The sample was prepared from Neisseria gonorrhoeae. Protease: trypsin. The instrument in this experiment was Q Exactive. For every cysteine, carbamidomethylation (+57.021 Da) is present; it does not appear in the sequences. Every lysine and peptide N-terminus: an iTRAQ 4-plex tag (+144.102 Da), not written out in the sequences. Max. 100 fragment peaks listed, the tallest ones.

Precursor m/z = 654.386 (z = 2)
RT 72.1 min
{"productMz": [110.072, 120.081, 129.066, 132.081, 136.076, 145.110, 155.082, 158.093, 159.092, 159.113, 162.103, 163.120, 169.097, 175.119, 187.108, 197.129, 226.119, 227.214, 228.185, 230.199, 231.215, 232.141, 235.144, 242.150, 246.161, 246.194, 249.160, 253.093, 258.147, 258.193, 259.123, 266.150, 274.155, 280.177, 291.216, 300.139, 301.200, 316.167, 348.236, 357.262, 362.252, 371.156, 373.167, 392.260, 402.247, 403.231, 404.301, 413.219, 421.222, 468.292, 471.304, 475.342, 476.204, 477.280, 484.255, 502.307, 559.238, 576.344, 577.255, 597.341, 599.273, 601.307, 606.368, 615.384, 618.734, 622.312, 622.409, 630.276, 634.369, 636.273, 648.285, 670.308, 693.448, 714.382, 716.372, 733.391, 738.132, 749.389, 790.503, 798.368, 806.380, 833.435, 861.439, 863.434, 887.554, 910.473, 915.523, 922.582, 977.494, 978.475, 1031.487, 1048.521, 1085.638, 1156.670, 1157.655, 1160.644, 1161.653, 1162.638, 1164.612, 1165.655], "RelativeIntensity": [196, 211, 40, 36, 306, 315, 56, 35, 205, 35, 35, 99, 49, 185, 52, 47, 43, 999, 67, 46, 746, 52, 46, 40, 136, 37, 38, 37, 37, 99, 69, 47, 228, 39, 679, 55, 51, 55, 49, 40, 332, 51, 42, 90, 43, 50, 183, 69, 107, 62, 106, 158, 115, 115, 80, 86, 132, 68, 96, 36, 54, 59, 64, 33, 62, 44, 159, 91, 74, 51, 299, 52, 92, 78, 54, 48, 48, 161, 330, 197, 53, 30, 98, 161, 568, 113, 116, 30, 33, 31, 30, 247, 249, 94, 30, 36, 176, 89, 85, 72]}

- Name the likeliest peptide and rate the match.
  1) EFPPAFALK (almost certain)

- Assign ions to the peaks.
  m/z 291.22: y1
m/z 887.55: y7
m/z 790.50: y6
m/z 145.11: intact tag
m/z 274.16: b1
m/z 120.08: imm F
m/z 404.30: y2
m/z 622.41: y4
m/z 475.34: y3
m/z 246.16: a1
m/z 421.22: b2
m/z 693.45: y5
m/z 484.26: internal PPAFA
m/z 413.22: internal FPPA
m/z 316.17: internal PAF
m/z 266.15: internal PPA
m/z 597.34: internal PPAFAL
m/z 833.44: b6

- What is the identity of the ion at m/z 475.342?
  The ion y3 accounts for m/z 475.342: the last 3 residues (ALK), charge 1+.

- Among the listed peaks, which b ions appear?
  b1, b2 and b6.

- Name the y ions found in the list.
  y1, y2, y3, y4, y5, y6 and y7.

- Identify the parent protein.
  3-hydroxyacid dehydrogenase (E8M63_08885, A0AAQ1DZ98), residues 228 to 236; the same sequence is also encoded elsewhere (other genes: 1).